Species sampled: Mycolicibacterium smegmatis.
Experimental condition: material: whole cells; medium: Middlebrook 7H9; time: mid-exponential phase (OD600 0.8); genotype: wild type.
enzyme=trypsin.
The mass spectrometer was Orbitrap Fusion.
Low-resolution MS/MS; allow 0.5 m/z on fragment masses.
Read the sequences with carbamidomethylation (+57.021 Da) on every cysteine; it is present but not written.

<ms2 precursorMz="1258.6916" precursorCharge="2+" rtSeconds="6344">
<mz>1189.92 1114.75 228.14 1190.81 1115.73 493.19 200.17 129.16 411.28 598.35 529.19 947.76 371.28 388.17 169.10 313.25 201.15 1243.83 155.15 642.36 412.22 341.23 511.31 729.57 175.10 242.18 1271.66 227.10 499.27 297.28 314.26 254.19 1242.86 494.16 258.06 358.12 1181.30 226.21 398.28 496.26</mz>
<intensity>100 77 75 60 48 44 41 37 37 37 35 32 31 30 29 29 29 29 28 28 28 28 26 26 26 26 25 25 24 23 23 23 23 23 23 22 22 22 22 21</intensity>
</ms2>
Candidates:
1. VAGLEAGADDYLVKPFVLAELVAR - good
Modified residues: none; Monoisotopic mass: 2515.3686 Da; Matched intensity: 29%; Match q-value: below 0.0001; Order not fixed by the main ion series: V1-G3, E5-G7, A8-V13, P15-A23
Explained peaks: 175.10 (y1 +R), 1114.75 (y10), 1242.86 (y11 +K), 228.14 (b3 +VAG), 341.23 (b4 +L), 598.35 (b7 +EAG), 200.17 (a3), 313.25 (a4), 1115.73 (y10 M+1)